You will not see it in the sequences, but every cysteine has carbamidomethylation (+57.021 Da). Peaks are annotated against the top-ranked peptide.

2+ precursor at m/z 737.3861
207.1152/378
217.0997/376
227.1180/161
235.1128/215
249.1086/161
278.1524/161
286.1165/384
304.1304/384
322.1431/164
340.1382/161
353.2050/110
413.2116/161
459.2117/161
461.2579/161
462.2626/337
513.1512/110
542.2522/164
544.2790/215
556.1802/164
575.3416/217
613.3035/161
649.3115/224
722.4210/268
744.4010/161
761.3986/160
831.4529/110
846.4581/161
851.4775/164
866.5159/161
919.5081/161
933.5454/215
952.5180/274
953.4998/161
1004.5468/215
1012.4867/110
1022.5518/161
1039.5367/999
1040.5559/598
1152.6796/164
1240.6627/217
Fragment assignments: 278.1524 [y2 +MK]; 722.4210 [y6]; 851.4775 [y7 +E]; 952.5180 [y8 +T]; 1039.5367 [y9 +S]; 322.1431 [b3 +FSS]; 1012.4867 [b9]; 353.2050 [y6-NH3++]; 217.0997 [b2-H2O]; 304.1304 [b3-H2O]; 207.1152 [a2]
Best hit: FSSISTEFLALMK
Conf.: firm
Elemental formula: C68H108N14O20S
Theoretical neutral mass: 1472.7585 Da
Error: -0.6 ppm
Explained intensity: 37%
Cleavages seen: 7 of 12
Order not fixed by the main ion series: F1-S3, F8-L9, A10-L11, M12-K13

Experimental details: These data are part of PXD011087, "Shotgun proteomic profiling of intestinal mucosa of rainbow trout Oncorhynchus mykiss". The sample was prepared from Oncorhynchus mykiss. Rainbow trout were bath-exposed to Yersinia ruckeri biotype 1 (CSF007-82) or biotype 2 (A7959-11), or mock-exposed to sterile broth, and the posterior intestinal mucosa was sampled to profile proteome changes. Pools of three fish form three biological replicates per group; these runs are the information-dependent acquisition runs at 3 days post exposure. Sample details: material: posterior intestinal mucosa; treatment: mock exposure (sterile tryptic soya broth); time: 3 days post exposure; extract: FASP tryptic digest. Protease for the digest: trypsin. The peptides were measured on TripleTOF 5600.